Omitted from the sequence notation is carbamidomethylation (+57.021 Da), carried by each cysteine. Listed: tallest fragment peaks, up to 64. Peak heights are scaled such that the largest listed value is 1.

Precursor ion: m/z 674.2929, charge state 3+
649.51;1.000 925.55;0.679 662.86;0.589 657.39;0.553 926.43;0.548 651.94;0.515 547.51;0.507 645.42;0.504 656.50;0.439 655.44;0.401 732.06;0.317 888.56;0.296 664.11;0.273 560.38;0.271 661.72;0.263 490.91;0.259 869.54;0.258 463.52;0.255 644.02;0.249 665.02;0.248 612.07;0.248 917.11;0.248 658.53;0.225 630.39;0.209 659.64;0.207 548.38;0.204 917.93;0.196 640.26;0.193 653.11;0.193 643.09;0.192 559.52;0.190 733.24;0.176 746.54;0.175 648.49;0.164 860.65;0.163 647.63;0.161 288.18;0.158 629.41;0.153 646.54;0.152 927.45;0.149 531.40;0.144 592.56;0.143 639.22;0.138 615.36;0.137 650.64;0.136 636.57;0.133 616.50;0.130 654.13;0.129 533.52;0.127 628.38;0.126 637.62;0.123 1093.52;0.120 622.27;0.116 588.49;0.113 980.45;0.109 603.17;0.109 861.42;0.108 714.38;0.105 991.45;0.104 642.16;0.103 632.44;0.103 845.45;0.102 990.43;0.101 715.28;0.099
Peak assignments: 603.17 -> y5; 845.45 -> y7 +LE; 869.54 -> y14^2; 925.55 -> y15^2 +L; 559.52 -> b5; 645.42 -> b11^2; 655.44 -> b6-H2O; 732.06 -> y12^2 or y6
Suggested sequence: AVLFQNEMENLEM(ox)HNEG
Confidence: probable
Modifications: oxidation on M13
Elemental formula: C84H129N23O31S2
Intensity explained: 17%
Backbone bonds with an ion: 6 of 16
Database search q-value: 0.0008
Neutral mass: 2019.857 Da

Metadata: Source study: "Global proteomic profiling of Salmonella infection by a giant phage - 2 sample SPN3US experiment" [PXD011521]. Cleaved with trypsin. The instrument was LTQ Orbitrap Velos. The fragment scans are low resolution (about ±0.5 m/z).